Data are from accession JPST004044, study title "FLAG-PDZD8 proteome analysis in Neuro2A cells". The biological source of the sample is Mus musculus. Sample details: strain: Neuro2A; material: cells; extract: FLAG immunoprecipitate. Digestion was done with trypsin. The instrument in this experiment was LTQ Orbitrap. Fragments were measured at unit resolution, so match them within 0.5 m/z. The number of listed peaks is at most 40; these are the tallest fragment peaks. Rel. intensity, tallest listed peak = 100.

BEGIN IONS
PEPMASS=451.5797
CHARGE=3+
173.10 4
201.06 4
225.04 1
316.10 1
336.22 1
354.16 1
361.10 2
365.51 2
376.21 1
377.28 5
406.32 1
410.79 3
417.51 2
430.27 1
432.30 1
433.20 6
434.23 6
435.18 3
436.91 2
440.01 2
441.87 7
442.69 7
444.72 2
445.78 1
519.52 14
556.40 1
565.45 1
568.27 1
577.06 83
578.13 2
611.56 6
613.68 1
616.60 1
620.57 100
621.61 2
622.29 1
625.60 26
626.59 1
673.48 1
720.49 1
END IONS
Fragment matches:
417.51 → y7^2+
519.52 → y9^2+ +FG
577.06 → y10^2+ +D
620.57 → y11^2+ +S
201.06 → b2 +LS
173.10 → a2
Potential peptides:
* LSDFGLC[Propionamide]TGLKK - weak
Precursor neutral mass: 1351.717 Da